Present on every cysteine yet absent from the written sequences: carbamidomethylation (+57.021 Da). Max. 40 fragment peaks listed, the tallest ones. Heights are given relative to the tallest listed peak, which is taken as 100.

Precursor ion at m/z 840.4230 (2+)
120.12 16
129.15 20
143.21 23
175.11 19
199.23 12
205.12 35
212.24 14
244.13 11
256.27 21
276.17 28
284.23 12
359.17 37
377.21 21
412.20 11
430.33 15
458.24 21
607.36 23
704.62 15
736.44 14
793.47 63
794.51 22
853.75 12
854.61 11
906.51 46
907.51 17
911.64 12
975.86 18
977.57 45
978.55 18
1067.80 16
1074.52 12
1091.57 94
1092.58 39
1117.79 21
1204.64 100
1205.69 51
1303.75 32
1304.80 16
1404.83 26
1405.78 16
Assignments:
m/z 175.11: y1 +R
m/z 607.36: y5
m/z 736.44: y6 +E
m/z 793.47: y7 +G
m/z 906.51: y8 +L
m/z 977.57: y9 +A
m/z 1091.57: y10 +N
m/z 1204.64: y11 +L
m/z 1303.75: y12 +V
m/z 1404.83: y13 +T
m/z 205.12: b2 +M(ox)G
m/z 276.17: b3 +A
m/z 377.21: b4 +T
m/z 256.27: y2-H2O
m/z 1074.52: y10-NH3
m/z 359.17: b4-H2O
m/z 458.24: b5-H2O
m/z 794.51: y7 iso1
m/z 907.51: y8 iso1
m/z 978.55: y9 iso1
m/z 1092.58: y10 iso1
m/z 1205.69: y11 iso1
m/z 1304.80: y12 iso1
m/z 1405.78: y13 iso1
Best match: M(ox)GATVLNALGEGEFVR (near certain, 99%)
Mods: oxidation on M1
Precursor error: -2.0 ppm
Matched intensity: 77%
Backbone bonds with an ion: 11 of 15
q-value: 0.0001
Order not shown by the fragments: M1-G2, G12-V15

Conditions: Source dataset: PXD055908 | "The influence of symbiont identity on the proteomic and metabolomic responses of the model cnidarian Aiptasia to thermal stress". The sample derives from Exaiptasia diaphana. Experimental condition: material: host tissue fraction (symbionts removed). The protease here was trypsin. Instrument and fragmentation method: Orbitrap Fusion Lumos, HCD. Low-resolution MS/MS; allow 0.5 m/z on fragment masses.